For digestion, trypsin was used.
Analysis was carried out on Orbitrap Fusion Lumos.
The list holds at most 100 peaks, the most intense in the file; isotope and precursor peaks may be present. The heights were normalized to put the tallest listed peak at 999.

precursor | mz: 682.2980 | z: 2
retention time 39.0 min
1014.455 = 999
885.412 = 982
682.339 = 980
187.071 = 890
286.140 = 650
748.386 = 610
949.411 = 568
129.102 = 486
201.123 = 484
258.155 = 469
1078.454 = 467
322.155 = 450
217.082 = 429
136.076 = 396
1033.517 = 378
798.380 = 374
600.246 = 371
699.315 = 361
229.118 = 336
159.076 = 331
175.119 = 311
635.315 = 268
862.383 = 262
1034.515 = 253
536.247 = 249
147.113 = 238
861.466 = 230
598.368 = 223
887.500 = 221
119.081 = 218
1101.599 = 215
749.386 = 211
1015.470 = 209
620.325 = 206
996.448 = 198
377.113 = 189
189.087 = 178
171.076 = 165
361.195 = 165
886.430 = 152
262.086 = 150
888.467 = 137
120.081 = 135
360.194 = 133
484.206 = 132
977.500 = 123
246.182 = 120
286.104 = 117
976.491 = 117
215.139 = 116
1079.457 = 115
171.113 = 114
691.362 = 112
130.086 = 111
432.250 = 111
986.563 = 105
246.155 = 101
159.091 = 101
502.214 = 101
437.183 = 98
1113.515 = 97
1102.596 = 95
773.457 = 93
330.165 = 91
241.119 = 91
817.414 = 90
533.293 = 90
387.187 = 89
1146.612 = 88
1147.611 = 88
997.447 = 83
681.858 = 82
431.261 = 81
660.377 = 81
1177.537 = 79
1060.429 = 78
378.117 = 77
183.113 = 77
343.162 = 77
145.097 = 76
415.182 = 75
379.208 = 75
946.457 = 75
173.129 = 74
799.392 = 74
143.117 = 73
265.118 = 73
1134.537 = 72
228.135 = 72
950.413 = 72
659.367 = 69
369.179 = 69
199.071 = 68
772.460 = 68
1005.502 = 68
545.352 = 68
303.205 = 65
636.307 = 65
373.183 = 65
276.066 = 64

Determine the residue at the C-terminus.
That is arginine (R).

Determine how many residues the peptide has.
Its length is 11 residues.

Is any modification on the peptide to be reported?
Yes, specifically deamidation on N1 and oxidation on M10.

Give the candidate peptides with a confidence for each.
1. N[+0.9840]AVESYVYDM[+15.9949]R: near certain

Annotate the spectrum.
[(136.076, "Imm-Y"), (159.076, "a2"), (175.119, "y1"), (187.071, "b2"), (258.155, "y2-CH4SO"), (286.140, "b3"), (322.155, "y2"), (373.183, "y3-CH4SO"), (387.187, "a4"), (415.182, "b4"), (437.183, "y3"), (484.206, "b5-H2O"), (502.214, "b5"), (536.247, "y4-CH4SO"), (600.246, "y4"), (635.315, "y5-CH4SO"), (699.315, "y5"), (798.380, "y6-CH4SO"), (862.383, "y6"), (885.412, "y7-CH4SO"), (949.411, "y7"), (950.413, "y7 isotope"), (1014.455, "y8-CH4SO"), (1078.454, "y8"), (1079.457, "y8 isotope")]

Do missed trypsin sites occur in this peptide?
Zero missed sites.

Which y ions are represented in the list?
y1, y2, y3, y4, y5, y6, y7 and y8.

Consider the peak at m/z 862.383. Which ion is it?
m/z 862.383, ion y6, the last 6 residues (YVYDMR), charge 1+.